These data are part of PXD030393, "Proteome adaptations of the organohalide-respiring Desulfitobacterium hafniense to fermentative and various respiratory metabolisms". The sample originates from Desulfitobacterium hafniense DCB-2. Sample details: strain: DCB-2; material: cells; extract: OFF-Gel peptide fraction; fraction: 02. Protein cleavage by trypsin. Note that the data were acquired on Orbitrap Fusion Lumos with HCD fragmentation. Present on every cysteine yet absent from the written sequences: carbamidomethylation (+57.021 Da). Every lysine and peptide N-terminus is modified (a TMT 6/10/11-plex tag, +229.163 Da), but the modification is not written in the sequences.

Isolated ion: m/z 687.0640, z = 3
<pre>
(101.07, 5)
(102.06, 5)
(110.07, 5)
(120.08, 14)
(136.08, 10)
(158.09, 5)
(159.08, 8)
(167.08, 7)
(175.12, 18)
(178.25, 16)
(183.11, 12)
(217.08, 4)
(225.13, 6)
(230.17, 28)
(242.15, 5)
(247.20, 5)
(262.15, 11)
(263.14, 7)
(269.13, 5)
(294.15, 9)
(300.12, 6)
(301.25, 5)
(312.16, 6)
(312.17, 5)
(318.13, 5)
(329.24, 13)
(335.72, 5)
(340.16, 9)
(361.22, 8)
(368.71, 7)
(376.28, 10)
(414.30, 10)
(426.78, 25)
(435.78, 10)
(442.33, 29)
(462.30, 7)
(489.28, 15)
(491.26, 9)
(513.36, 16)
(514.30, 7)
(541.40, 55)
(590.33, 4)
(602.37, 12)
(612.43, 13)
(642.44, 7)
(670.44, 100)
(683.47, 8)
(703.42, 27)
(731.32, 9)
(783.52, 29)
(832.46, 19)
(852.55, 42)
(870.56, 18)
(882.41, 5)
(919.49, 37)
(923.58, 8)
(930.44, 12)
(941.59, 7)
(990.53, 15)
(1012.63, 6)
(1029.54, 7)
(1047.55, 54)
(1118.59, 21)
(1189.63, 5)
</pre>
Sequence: VLVELSAAGASETLQVSR - confident, 99%
Theoretical neutral mass: 2058.1524 Da | Precursor mass error: +8.6 ppm | Share of listed intensity explained: 70% | Protein: YbbR family protein (Dhaf_0833, B8FX10) | Protein positions: 168-185 | Protein's organism: Desulfitobacterium hafniense | Neutral mass: 2058.170 Da | Order not shown by the fragments: none
Assigned peaks: b4 670.44 | b3 541.40 | y10 1047.55 | b6-H2O 852.55 | y8 919.49 | b5 783.52 | b2 442.33 | tag ion 230.17 | y6 703.42 | y11 1118.59 | y7 832.46 | y1 175.12 | b6 870.56 | y4 489.28 | y9 990.53 | b1 329.24 | y5 602.37 | y2 262.15 | y3 361.22 | b7-H2O 923.58 | SA internal 159.08 | y10-H2O 1029.54 | a4 642.44 | b7 941.59 | SET-H2O internal 300.12 | b8 1012.63 | imm. E 102.06 | imm. Q 101.07 | a1 301.25 | SET internal 318.13 | y12 1189.63 | LQ internal 242.15 | y1-NH3 158.09 | SE internal 217.08